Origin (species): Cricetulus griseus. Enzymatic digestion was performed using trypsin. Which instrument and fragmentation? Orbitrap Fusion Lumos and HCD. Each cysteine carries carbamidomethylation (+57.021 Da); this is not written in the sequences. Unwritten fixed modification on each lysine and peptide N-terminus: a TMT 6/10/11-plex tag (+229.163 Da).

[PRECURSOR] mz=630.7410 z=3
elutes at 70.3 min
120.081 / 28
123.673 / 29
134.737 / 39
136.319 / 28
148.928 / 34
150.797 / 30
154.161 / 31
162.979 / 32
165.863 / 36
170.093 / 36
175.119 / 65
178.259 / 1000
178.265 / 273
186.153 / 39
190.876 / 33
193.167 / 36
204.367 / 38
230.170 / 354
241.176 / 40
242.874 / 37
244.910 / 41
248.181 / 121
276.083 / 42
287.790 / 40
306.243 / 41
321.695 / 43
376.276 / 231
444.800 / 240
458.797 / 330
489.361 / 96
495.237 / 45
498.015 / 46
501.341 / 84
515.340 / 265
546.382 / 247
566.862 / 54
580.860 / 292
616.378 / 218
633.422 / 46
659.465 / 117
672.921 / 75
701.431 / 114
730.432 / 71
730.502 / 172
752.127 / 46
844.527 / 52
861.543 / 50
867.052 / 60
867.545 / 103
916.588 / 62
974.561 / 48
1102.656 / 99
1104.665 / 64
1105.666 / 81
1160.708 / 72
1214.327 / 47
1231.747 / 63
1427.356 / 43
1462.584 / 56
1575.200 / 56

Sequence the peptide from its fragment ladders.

The neutral mass of the precursor (m/z 630.7410, 3+) is 1889.201 Da.

The y series goes from the C-terminus, and its starting value is water plus a proton (19.018):
y1 376.276: +357.258 = K(+229.16)
y2 489.361: +113.085 = L/I
y3 546.382: +57.021 = G
y4 659.465: +113.083 = L/I
y5 730.502: +71.037 = A
y6 861.543: +131.041 = M
Final y -> MH+: 1028.67 = residues left unassigned

Reading from the N-terminal end, the b series starts at a proton (1.007):
b? 916.588: +915.581 = residues left unassigned
b? 1160.708: +244.120 = perhaps F + P, or L/I + M (order unknown)
b? 1231.747: +71.039 = A

Given the precursor mass, the b ion at 916.588 and the y ion at 861.543 break bonds that are 113.08 apart: L/I

Result: <gap 915.581>LMALGLK, incomplete where a mass is shown. L = Leu or Ile.

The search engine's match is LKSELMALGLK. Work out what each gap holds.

Gap 915.581 -> [+229.1629]-LK[+229.1629]SE (915.580)
The peptide's calculated mass is 1889.199 Da.

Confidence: 0.99
Annotation:
mz,ion
230.170,cleaved tag
376.276,y1
458.797,b4^2+
489.361,y2
515.340,b5^2+
546.382,y3
580.860,b6^2+
616.378,b7^2+
659.465,y4
672.921,b8^2+
701.431,b9^2+
730.502,y5
861.543,y6
916.588,b4
1160.708,b6
1231.747,b7